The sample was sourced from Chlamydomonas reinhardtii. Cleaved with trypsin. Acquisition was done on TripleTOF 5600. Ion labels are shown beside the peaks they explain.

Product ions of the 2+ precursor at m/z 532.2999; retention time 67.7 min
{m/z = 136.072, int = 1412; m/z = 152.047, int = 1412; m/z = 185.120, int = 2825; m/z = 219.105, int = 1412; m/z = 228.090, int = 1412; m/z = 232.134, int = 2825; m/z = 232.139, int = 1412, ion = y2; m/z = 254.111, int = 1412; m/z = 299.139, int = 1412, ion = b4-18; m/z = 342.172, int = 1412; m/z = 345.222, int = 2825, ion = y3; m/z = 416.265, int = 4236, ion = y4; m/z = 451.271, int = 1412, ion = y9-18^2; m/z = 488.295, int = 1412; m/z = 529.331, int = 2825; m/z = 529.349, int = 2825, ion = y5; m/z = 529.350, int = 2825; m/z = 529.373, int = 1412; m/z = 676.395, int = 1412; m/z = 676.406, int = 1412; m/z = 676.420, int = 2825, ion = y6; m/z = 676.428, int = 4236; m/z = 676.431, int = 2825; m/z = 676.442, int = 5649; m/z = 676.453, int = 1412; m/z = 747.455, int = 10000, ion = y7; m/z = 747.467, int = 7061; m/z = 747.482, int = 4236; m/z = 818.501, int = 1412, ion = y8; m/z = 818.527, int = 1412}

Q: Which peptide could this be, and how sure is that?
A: GSTAAFLAIGR
Confidence in the match: 0.99
Lower-ranked matches: none